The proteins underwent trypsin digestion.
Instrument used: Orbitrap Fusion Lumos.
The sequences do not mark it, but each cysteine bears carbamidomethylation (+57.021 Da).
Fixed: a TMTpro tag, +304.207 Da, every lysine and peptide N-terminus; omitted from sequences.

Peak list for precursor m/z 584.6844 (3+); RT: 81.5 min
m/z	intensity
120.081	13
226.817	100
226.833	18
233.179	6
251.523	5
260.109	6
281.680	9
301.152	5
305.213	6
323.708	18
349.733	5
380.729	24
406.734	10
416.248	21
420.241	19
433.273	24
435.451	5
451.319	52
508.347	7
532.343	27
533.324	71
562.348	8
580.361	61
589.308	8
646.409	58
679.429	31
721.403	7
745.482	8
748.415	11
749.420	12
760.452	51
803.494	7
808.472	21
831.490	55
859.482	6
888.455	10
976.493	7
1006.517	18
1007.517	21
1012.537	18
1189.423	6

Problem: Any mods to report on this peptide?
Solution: No reportable modification.

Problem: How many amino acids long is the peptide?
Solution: 10 residues.

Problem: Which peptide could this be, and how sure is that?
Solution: DLINALEVEK, near certain

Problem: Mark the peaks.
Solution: 281.680: y2-H2O^2, 305.213: intact tag, 420.241: b1, 451.319: y1, 533.324: b2, 562.348: y2-H2O, 580.361: y2, 646.409: b3, 679.429: y3, 760.452: b4, 803.494: a5, 808.472: y4, 831.490: b5

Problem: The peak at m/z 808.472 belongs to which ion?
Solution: Identity of m/z 808.472: y4 - the last 4 residues (EVEK), charge 1+.

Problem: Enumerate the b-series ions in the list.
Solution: b1, b2, b3, b4 and b5.